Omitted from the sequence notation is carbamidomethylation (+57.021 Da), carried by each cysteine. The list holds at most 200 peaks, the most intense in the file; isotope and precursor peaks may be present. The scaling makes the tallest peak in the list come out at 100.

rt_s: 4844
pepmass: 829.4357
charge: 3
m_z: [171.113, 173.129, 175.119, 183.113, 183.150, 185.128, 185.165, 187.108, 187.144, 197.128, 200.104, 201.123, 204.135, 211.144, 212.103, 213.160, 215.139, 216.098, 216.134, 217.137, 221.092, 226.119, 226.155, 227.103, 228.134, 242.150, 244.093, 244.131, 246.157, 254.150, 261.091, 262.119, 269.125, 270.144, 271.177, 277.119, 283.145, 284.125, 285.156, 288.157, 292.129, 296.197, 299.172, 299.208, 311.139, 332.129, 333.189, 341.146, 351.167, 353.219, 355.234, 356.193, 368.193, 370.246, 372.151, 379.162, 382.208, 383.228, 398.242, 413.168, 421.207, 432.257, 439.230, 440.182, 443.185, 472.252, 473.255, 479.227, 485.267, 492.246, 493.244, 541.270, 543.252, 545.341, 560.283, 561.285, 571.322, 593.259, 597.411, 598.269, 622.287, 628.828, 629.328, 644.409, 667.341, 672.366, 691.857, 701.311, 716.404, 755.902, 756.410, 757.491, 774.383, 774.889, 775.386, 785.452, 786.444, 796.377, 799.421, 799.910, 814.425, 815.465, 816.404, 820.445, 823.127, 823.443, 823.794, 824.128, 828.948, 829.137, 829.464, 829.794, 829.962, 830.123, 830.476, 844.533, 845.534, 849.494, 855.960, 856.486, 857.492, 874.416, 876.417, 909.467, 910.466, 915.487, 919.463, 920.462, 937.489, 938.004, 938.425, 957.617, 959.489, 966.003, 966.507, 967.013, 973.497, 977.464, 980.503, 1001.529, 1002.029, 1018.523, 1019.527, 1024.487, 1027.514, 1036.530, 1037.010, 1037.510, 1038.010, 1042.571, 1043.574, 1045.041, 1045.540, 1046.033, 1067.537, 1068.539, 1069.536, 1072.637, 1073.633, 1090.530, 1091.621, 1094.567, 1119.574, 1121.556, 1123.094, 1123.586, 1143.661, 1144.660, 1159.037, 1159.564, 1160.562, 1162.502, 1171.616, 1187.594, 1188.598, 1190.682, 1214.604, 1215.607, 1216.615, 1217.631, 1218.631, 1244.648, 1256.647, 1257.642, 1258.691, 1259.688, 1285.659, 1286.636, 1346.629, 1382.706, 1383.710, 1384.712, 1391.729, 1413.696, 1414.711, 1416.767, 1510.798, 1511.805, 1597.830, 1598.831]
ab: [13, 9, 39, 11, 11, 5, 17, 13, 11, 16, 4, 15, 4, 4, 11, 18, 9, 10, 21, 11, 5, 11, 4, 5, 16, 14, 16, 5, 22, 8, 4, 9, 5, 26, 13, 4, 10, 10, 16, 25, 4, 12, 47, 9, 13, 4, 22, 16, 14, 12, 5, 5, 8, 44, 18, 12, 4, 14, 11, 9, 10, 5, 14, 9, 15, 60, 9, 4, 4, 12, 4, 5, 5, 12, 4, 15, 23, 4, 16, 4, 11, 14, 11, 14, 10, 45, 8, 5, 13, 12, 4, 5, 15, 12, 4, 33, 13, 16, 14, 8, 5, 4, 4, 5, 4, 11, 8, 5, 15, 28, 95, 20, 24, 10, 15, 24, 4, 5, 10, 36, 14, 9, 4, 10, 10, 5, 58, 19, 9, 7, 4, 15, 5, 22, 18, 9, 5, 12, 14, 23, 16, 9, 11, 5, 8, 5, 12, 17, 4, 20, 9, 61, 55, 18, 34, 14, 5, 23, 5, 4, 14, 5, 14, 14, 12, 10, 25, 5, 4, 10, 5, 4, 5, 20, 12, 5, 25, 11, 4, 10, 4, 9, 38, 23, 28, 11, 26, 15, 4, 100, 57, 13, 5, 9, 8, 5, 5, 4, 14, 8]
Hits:
- AGLGVSAGYLSKPNEWALTVPEAR (99%)
Modified residues: none | Molecular formula: C112H176N30O34 | Mass error: -4.5 ppm | Matched intensity: 39% | Bonds covered: 20 of 23 | Source protein: Patatin-like phospholipase family protein (MXAN_3780, Q1D5W1) | Taxon: Myxococcus xanthus | Stretches of unproven order: A1-L3, P21-E22
Labelled peaks:
| m/z | ion |
|---|---|
| 175.119 | y1 |
| 216.098 | int SAG |
| 226.119 | int GVS-H2O |
| 228.134 | int GLG |
| 242.150 | b3 |
| 244.131 | int GVS |
| 246.157 | y2 |
| 271.177 | a4 |
| 292.129 | int AGY |
| 299.172 | b4 |
| 341.146 | int PNE |
| 370.246 | a5 |
| 379.162 | int SAGY |
| 398.242 | b5 |
| 421.207 | int GYLS |
| 472.252 | y4 |
| 473.255 | y4 13C |
| 485.267 | b6 |
| 571.322 | y5 |
| 672.366 | y6 |
| 691.857 | y12²⁺ |
| 755.902 | y13²⁺ |
| 756.410 | y13²⁺ 13C |
| 785.452 | y7 |
| 799.421 | y14²⁺ |
| 823.443 | precursor-H2O³⁺ |
| 855.960 | y15²⁺ |
| 856.486 | y8 |
| 857.492 | y8 13C |
| 937.489 | y16²⁺ |
| 966.003 | y17²⁺ |
| 966.507 | y17²⁺ 13C |
| 967.013 | y17²⁺ 13C2 |
| 1001.529 | y18²⁺ |
| 1002.029 | y18²⁺ 13C |
| 1036.530 | y19-NH3²⁺ |
| 1042.571 | y9 |
| 1043.574 | y9 13C |
| 1045.041 | y19²⁺ |
| 1045.540 | y19²⁺ 13C |
| 1046.033 | y19²⁺ 13C2 |
| 1094.567 | y20²⁺ |
| 1123.094 | y21²⁺ |
| 1123.586 | y21²⁺ 13C |
| 1171.616 | y10 |
| 1285.659 | y11 |
| 1382.706 | y12 |
| 1383.710 | y12 13C |
| 1384.712 | y12 13C2 |
| 1510.798 | y13 |
| 1511.805 | y13 13C |
| 1597.830 | y14 |
| 1598.831 | y14 13C |
Another precursor seems to contribute: NEQAFSALESLYER, 2+, precursor 828.89. Ions: b2 244.093, b3 372.151, y5 667.341, y7 909.467, y8 980.503, y9 1067.537, y10 1214.604, y12 1413.696

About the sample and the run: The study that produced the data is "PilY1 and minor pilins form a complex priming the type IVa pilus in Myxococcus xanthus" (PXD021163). The sample was sourced from Myxococcus xanthus DK 1622. Sample conditions: strain: DK1622 derivative. The protease used was trypsin. Spectra from Q Exactive.